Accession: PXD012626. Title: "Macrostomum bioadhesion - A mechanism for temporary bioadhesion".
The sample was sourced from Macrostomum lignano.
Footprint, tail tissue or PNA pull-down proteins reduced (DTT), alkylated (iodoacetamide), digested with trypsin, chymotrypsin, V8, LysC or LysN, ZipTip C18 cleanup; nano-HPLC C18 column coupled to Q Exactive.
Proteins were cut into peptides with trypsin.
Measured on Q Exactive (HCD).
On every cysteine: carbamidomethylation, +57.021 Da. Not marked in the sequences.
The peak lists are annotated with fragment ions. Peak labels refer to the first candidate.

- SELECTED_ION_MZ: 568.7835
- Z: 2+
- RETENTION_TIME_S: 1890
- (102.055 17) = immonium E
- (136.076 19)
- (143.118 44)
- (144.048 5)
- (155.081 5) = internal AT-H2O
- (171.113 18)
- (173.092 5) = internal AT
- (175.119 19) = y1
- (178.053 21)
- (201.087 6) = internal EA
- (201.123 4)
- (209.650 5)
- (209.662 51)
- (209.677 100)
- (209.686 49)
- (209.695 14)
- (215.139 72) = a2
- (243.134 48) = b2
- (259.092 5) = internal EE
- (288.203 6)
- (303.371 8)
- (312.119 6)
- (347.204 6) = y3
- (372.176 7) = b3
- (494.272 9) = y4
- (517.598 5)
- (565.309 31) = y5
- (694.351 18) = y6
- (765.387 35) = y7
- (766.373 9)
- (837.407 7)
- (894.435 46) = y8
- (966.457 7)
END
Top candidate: LEEAEAFATR 99%
Mods: none
Elemental formula: C49H77N13O18
Precursor error: +1.3 ppm
Explained intensity: 47%
Bonds covered: 7 of 9
Stretches of unproven order: L1-E2, A8-T9